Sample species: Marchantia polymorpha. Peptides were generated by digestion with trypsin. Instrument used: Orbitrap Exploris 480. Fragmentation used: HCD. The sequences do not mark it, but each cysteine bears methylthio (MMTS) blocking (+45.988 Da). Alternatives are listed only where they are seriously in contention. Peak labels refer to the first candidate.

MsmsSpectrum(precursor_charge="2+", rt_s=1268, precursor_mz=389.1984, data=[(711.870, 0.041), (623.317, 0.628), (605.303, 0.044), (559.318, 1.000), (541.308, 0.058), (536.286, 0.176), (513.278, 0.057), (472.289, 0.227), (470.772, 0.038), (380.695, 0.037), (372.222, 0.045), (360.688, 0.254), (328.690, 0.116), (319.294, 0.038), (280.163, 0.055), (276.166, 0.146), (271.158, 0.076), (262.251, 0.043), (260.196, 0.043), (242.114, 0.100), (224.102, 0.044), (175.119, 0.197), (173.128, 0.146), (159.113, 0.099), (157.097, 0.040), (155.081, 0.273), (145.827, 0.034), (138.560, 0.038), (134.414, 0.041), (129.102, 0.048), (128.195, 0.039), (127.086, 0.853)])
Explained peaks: {"127.086": "a2+", "155.081": "b2+", "175.119": "y1+", "224.102": "b3-H2O+", "242.114": "b3+", "276.166": "y2+", "328.690": "y6-CH4SO++", "360.688": "y6++", "372.222": "y3-NH3+", "472.289": "y4-CH4SO+", "536.286": "y4+", "559.318": "y5-CH4SO+", "605.303": "y5-H2O+", "623.317": "y5+"}
ID: GPSM(ox)LTR
Certainty: 0.99
Mods: oxidation on M4
Formula: C31H56N10O11S
Calculated monoisotopic mass: 776.3851 Da
Precursor mass error: -3.6 ppm
Share of listed intensity explained: 81%
Bond coverage: 5 of 6